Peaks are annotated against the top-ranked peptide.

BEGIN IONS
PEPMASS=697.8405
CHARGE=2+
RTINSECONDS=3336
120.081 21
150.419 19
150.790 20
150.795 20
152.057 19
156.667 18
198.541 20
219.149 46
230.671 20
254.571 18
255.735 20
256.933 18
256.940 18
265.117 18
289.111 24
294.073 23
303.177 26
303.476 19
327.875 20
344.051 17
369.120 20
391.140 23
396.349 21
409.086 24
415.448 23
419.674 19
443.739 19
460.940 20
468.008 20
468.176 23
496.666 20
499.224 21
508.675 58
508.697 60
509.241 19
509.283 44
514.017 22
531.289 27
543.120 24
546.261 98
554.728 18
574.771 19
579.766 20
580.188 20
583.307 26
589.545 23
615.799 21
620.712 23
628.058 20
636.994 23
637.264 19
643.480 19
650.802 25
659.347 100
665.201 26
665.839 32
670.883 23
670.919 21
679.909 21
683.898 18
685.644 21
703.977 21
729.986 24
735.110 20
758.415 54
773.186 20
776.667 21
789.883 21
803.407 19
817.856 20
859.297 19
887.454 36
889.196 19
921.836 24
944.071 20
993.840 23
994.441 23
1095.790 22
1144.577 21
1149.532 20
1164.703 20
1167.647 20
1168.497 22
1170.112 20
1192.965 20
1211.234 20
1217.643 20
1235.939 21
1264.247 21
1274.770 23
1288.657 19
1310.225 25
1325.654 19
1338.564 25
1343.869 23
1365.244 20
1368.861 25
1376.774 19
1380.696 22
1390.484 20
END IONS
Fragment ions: 120.081 F immonium; 219.149 a2; 303.177 y2; 509.241 y9-NH3++; 546.261 y5; 574.771 y10++; 637.264 b5; 659.347 y6; 665.839 p-CH4SO++; 758.415 y7; 887.454 y8
Rank 1: VFNM(ox)EVIGGEQR
Est. probability: 99%
Modified residues: oxidation on M4; Molecular formula: C59H95N17O20S; Mass error: +0.3 ppm; Share of listed intensity explained: 19%; Bond coverage: 6 of 11; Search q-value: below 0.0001; Protein: tRNA (guanine(37)-N1)-methyltransferase (CHLRE_16g672041v5, A0A2K3CU03); Residues: 187-198; Stretches of unproven order: V1-F2, N3-M4, G8-E10, Q11-R12

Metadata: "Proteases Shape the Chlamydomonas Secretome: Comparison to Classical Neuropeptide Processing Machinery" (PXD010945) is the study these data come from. The sample analysed here came from Chlamydomonas reinhardtii. Sample details: material: soluble secretome of mating gametes; extract: SDS-PAGE gel slice, tryptic digest. Peptides were generated by digestion with trypsin. Spectra were acquired on Orbitrap Fusion.